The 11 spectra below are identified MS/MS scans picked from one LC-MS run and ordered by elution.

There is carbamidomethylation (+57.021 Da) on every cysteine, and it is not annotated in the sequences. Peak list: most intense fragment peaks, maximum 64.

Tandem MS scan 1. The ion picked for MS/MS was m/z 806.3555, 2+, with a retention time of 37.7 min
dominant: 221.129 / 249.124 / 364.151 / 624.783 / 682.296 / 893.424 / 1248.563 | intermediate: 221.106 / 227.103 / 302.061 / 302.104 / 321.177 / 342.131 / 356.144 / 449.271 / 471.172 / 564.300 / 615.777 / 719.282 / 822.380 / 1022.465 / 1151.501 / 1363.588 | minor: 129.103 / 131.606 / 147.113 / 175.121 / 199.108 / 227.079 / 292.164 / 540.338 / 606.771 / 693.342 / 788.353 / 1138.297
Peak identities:
- 624.783: y11^2
- 221.129: a2
- 364.151: b3
- 1248.563: y11
- 682.296: y12^2
- 249.124: b2
- 893.424: y8
- 1363.588: y12
- 1022.465: y9
- 356.144: internal PEE
- 449.271: y4
- 227.103: internal PE
- 321.177: y3
- 615.777: y11-H2O^2
- 1151.501: y10
- 564.300: y5
- 342.131: internal DPE
- 822.380: y7
- 719.282: b6
- 471.172: internal DPEE
- 693.342: y6
- 199.108: internal PE-CO
- 147.113: y1
- 129.103: y1-H2O
Peptide call: TFDPEEAEEDKSSK
Confidence: 0.99
Molecular formula: C67H102N16O30; Precursor mass error: +1.0 ppm; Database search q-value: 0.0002; Measured neutral mass: 1610.696 Da

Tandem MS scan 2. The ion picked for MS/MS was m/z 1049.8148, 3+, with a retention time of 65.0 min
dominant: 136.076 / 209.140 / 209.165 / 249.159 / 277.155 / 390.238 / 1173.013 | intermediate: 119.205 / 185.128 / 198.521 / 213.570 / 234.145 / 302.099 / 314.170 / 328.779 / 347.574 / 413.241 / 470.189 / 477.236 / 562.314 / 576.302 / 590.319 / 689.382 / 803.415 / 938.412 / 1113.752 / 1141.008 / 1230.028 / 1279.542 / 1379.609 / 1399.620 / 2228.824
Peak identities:
- 277.155: b2
- 249.159: a2
- 1173.013: y21^2
- 136.076: immonium Y
- 390.238: b3
- 1230.028: y22^2
- 314.170: internal IAE
- 938.412: y17^2
- 1141.008: y21-CH4SO^2
- 590.319: b5
- 413.241: internal IAEV
- 470.189: internal PDQE
- 1379.609: y25^2
- 1279.542: y23^2
- 1399.620: y13
- 477.236: internal YIAE
- 689.382: b6
- 185.128: internal IA
- 803.415: b7
- 234.145: y2
Peptide call: LYIAEVNPDQEPTYDGM[+15.9949]SNTESTDKVSK
Confidence: 0.90
Molecular formula: C133H207N33O53S; Precursor mass error: -0.4 ppm; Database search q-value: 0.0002; Measured neutral mass: 3146.423 Da

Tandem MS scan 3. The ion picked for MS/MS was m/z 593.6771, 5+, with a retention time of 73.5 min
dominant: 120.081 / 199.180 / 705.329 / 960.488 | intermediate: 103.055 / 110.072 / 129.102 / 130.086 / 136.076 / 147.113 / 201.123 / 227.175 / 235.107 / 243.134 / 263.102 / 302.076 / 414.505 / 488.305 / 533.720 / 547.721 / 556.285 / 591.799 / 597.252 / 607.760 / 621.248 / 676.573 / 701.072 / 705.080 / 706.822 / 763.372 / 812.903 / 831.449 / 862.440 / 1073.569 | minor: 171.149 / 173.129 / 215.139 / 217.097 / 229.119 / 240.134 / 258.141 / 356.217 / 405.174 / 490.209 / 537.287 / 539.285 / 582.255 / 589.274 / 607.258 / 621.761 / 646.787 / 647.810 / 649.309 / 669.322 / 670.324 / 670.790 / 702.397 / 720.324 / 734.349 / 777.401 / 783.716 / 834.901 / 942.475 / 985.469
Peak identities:
- 120.081: immonium F
- 110.072: immonium H
- 812.903: y14^2
- 129.102: y1-H2O
- 136.076: immonium Y
- 763.372: y13^2
- 147.113: y1
- 591.799: y10^2
- 235.107: a2
- 706.822: y12^2
- 621.248: b10^2
- 130.086: y1-NH3
- 862.440: y15^2
- 556.285: y9^2
- 414.505: b10^3
- 263.102: b2
- 201.123: internal ID-CO
- 539.285: y4
- 649.309: y11^2
- 258.141: y2-NH3
- 783.716: y20^3
- 229.119: internal ID
- 670.790: b11^2
- 720.324: b12^2
Peptide call: FDDTHLCNTHVVIDDAGMIRDTYQK
Confidence: 0.90
Molecular formula: C126H194N36O43S2; Precursor mass error: -1.7 ppm; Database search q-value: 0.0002; Measured neutral mass: 2963.349 Da
Looks chimeric with: LLEEDVEVLK/2 at m/z 593.83, with b2 227.175, b3 356.217, y4 488.305, y7 831.449, y8 960.488, y9 1073.569

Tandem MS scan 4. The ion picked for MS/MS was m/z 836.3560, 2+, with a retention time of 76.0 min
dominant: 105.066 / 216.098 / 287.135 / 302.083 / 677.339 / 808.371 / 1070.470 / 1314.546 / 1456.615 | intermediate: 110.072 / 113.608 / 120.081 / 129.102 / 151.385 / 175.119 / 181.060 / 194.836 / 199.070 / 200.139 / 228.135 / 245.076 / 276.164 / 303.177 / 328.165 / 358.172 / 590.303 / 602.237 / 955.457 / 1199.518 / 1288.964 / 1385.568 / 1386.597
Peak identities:
- 216.098: b2
- 287.135: b3
- 677.339: y5
- 1314.546: y10
- 1456.615: y12
- 1070.470: y8
- 808.371: y6
- 1385.568: y11
- 1199.518: y9
- 175.119: y1
- 303.177: y2
- 955.457: y7
- 590.303: y4
- 199.070: b2-NH3
- 358.172: b4
- 245.076: internal DE
- 602.237: b6
- 120.081: immonium F
Peptide call: SQAADEDFMSTWQR
Confidence: 0.99
Molecular formula: C70H102N20O26S; Precursor mass error: -1.2 ppm; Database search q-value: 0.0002; Measured neutral mass: 1670.697 Da

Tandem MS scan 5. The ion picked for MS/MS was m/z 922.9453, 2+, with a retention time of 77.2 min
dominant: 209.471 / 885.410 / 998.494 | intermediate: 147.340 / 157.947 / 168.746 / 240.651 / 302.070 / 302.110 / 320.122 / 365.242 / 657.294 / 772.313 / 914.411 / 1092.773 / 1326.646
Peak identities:
- 885.410: y7
- 998.494: y8
- 302.110: b3-H2O
- 657.294: y5
- 914.411: parent-NH3^2
- 1326.646: y11
- 772.313: y6
- 320.122: b3
Peptide call: GFDQATNIILDESHER
Confidence: 0.90
Molecular formula: C78H121N23O29; Precursor mass error: +3.2 ppm; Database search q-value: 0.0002; From protein: Sm-like protein LSM8 (LSM8, Q8VYI0); Measured neutral mass: 1843.876 Da

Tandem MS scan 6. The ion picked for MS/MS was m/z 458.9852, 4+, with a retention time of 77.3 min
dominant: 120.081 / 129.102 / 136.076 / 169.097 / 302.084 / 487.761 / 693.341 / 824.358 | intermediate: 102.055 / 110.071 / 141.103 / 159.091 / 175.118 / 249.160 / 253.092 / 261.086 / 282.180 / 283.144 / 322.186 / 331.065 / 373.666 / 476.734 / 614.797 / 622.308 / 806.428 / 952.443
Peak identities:
- 120.081: immonium F
- 136.076: immonium Y
- 693.341: y5
- 169.097: internal PA
- 487.761: y8^2
- 622.308: y4
- 253.092: b2
- 373.666: b6^2
- 175.118: y1
- 141.103: internal PA-CO
- 102.055: immonium E
- 322.186: y2
- 806.428: y6
- 282.180: internal LPA
- 110.071: immonium H
Peptide call: DHNHELLPALAYHFR
Confidence: 0.99
Molecular formula: C84H121N25O22; Precursor mass error: -0.1 ppm; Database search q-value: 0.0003; Measured neutral mass: 1831.912 Da

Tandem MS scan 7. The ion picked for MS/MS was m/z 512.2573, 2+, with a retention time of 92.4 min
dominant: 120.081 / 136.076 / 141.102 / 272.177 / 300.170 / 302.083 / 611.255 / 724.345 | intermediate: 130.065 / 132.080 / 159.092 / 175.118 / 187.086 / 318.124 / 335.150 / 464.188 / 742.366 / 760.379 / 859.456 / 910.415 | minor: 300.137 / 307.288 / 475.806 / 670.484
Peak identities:
- 724.345: y5
- 272.177: a2
- 611.255: y4
- 300.170: b2
- 120.081: immonium F
- 159.092: immonium W
- 335.150: y2
- 464.188: y3
- 910.415: y6
- 175.118: y1
- 318.124: y2-NH3
Peptide call: LWLFECR
Confidence: 0.99
Molecular formula: C48H70N12O11S; Precursor mass error: -0.7 ppm; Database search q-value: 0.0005; From protein: Protein VASCULATURE COMPLEXITY AND CONNECTIVITY (VCC, Q9ZV57); Measured neutral mass: 1022.500 Da

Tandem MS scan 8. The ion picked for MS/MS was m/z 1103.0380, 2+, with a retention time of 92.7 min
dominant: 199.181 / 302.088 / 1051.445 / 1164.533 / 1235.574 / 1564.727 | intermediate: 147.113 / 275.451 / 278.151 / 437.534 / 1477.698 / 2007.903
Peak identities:
- 1235.574: y10
- 1164.533: y9
- 1051.445: y8
- 1564.727: y13
- 199.181: a2
- 1477.698: y12
- 278.151: y2
- 147.113: y1
Peptide call: LIEEGVSELAIQDCEQIMK
Confidence: 0.90
Molecular formula: C93H157N23O34S2; Precursor mass error: -4.1 ppm; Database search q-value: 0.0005; Measured neutral mass: 2204.061 Da

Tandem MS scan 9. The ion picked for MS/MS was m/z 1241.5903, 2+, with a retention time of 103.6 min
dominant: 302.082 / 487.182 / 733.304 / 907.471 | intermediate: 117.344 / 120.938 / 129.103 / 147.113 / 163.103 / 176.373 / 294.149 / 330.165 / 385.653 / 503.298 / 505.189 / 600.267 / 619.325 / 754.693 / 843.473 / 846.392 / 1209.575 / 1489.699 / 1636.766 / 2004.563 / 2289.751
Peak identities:
- 907.471: y7
- 733.304: b6
- 487.182: b4-H2O
- 600.267: b5-H2O
- 505.189: b4
- 1636.766: y13
- 294.149: y2
- 846.392: b7
- 330.165: internal TLD
- 843.473: y7-CH4SO
- 1489.699: y12
- 129.103: y1-H2O
- 147.113: y1
Peptide call: [-17.0265]-QYETLDLFTNETHPQFQLM[+15.9949]K
Confidence: 0.90
Molecular formula: C112H164N26O36S; Precursor mass error: +5.6 ppm; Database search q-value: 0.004; Measured neutral mass: 2481.166 Da

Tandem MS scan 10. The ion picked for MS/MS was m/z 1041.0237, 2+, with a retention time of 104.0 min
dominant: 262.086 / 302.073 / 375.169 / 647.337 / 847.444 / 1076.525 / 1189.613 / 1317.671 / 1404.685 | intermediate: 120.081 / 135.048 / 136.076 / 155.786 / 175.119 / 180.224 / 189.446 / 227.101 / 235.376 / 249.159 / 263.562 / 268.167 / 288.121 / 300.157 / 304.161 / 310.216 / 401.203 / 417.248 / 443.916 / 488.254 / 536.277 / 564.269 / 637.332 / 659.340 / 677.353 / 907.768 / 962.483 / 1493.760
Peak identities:
- 1076.525: y9
- 1189.613: y10
- 1317.671: y11
- 647.337: y5
- 249.159: a2
- 564.269: b5
- 136.076: immonium Y
- 175.119: y1
- 677.353: b6
- 304.161: y2
- 659.340: y11^2
- 962.483: y8
- 401.203: internal TDAL
- 417.248: y3
- 288.121: internal TDA
- 536.277: a5
- 300.157: internal DAL
Peptide call: LYTDALSQLNDSITEIER
Confidence: 0.99
Molecular formula: C89H145N23O34; Precursor mass error: +0.2 ppm; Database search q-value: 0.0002; Measured neutral mass: 2080.033 Da

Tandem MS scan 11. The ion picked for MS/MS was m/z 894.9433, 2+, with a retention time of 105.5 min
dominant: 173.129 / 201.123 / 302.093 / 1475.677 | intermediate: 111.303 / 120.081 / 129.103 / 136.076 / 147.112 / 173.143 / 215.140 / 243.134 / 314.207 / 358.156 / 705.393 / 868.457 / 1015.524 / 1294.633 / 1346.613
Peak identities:
- 201.123: b2
- 173.129: a2
- 1475.677: y12
- 1346.613: y11
- 705.393: y6
- 868.457: y7
- 120.081: immonium F
- 243.134: internal IE
- 1015.524: y8
- 147.112: y1
- 314.207: b3
- 215.140: internal IE-CO
- 129.103: y1-H2O
- 136.076: immonium Y
Peptide call: SLIEDDTFYSMNLLK
Confidence: 0.99
Molecular formula: C80H125N17O27S; Precursor mass error: +3.9 ppm; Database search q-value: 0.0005; Measured neutral mass: 1787.872 Da

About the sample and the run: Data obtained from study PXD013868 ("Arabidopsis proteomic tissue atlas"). The biological source of the sample is Arabidopsis thaliana. The sample: strain: Columbia-0; genotype: wild type. The peptides result from digestion with trypsin. Spectra were recorded on Q Exactive HF using HCD fragmentation.